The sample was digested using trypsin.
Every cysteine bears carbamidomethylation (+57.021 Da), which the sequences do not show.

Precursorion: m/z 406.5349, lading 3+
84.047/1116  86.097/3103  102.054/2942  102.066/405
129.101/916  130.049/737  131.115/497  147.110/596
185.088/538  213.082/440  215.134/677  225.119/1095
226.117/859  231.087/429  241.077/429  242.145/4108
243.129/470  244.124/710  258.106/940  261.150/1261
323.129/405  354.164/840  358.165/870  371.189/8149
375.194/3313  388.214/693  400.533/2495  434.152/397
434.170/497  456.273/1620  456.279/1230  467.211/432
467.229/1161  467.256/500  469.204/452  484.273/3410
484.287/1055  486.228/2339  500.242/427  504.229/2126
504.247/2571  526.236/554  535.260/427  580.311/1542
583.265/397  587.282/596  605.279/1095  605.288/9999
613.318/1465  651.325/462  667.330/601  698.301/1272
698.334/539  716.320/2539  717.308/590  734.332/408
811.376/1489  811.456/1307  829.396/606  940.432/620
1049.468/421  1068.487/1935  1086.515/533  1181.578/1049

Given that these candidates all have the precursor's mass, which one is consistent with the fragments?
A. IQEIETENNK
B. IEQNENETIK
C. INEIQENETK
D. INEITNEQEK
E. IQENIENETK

Best fit: A

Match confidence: 99%
Fragment ions:
* 86.10 = imm L/I
* 102.05 = imm E
* 129.10 = y1-H2O
* 147.11 = y1
* 225.12 = b2-NH3
* 242.15 = b2
* 244.12 = y2-NH3
* 258.11 = internal-QE
* 261.15 = y2
* 354.16 = b3-NH3
* 358.17 = y3-NH3
* 371.19 = b3
* 375.19 = y3
* 400.53 = precursor-H2O 3+
* 456.28 = a4
* 467.26 = b4-NH3
* 484.27 = b4
* 486.23 = y4-H2O
* 504.25 = y4
* 587.28 = y5-H2O
* 605.29 = y5
* 613.32 = b5
* 716.32 = y6-H2O
* 717.31 = y6-NH3
* 734.33 = y6
* 829.40 = y7-H2O
* 940.43 = b8-NH3
* 1086.52 = y9-H2O